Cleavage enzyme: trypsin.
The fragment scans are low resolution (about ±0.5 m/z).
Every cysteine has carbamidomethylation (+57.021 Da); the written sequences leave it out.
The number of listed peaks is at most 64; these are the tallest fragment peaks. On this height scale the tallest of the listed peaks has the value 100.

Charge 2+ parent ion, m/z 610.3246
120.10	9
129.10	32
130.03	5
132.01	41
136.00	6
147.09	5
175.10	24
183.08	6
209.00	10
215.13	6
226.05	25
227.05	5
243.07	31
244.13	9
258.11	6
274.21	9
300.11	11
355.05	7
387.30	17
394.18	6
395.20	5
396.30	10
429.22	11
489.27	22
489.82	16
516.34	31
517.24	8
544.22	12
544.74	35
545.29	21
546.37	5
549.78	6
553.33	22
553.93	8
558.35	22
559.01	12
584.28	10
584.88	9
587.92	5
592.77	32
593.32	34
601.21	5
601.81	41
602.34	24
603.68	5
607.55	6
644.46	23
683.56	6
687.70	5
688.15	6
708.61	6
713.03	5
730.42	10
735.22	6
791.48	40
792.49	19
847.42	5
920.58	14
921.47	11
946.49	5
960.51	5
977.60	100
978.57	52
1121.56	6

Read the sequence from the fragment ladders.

From precursor m/z 610.3246 and charge 2+, the neutral mass comes to 1218.635 Da.

y series, read from the C-terminus, starting from water plus a proton (19.018):
y1 175.10: +156.08 = R
y2 274.21: +99.11 = V
y3 387.30: +113.09 = L/I
y4 516.34: +129.04 = E
y5 644.46: +128.12 = K/Q
y6 791.48: +147.02 = F
y7 920.58: +129.10 = E
y8 977.60: +57.02 = G
Taking the last y ion from MH+ leaves 242.04 = tentatively E + L/I, or K/Q + N, order unknown

Reading the b ions from the N-terminus, with a proton (1.007) as the start:
b2 243.07: +242.06 = tentatively E + L/I, or K/Q + N, order unknown
b3 300.11: +57.04 = G
b4 429.22: +129.11 = E
b ion 946.49: +517.27 = a gap (residues unknown)
Spacing between the final b ion and MH+ minus water: 255.14 = tentatively R + V, order unknown

Partial sequence: (242.06 Da)GEF(K/Q)ELVR. I and L are not distinguished.

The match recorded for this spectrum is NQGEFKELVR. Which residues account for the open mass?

242.06 = NQ (calculated 242.102)
Whole peptide: calculated 1218.636 Da, measured 1218.635.

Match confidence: 0.99
Assigned peaks:
- 120.10: imm(F)
- 175.10: y1
- 215.13: a2
- 226.05: b2-NH3
- 243.07: b2
- 274.21: y2
- 300.11: b3
- 387.30: y3
- 396.30: y6++
- 429.22: b4
- 489.27: y8++
- 516.34: y4
- 517.24: y4 isotope
- 553.33: y9++
- 558.35: b5-H2O
- 601.81: parent-H2O++
- 644.46: y5
- 791.48: y6
- 792.49: y6 isotope
- 920.58: y7
- 946.49: b8
- 960.51: y8-NH3
- 977.60: y8
- 978.57: y8 isotope